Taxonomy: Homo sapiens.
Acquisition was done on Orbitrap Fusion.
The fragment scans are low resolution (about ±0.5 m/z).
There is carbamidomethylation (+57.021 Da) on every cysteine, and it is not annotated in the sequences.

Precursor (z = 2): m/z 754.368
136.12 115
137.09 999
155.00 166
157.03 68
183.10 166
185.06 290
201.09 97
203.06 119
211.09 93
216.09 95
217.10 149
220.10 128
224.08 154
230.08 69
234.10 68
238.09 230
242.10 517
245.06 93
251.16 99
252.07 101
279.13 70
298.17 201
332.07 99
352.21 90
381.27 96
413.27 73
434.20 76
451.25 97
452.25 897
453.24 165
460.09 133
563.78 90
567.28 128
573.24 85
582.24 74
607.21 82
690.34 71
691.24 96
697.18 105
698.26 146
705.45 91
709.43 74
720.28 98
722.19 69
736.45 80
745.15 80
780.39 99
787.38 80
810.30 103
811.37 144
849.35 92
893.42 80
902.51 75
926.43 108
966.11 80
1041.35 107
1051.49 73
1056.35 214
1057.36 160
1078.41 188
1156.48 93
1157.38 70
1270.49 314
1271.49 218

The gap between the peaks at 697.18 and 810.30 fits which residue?
The step is 113.12; leucine or isoleucine (L/I) has residue mass 113.08 and matches it.

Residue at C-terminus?
Lysine, written K.

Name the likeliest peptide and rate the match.
TK[+8.0142]NDDDIMDPISK[+8.0142]
Posterior probability: 99%
Next best: none found

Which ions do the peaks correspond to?
137.09  y1-H2O
155.00  y1
220.10  b2-H2O
224.08  y2-H2O
238.09  b2
242.10  y2
352.21  b3
434.20  y4-H2O
452.25  y4
453.24  y4 M+1
567.28  y5
582.24  b5
697.18  b6
698.26  y6
745.15  precursor-H2O++
810.30  b7
811.37  y7
926.43  y8
1041.35  y9
1056.35  b9
1057.36  b9 M+1
1156.48  y10
1157.38  y10 M+1
1270.49  y11
1271.49  y11 M+1

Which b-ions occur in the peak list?
b2, b3, b5, b6, b7 and b9.

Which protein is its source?
Serine/threonine-protein phosphatase 4 regulatory subunit 3A (PPP4R3A, Q6IN85), residues 703 to 715.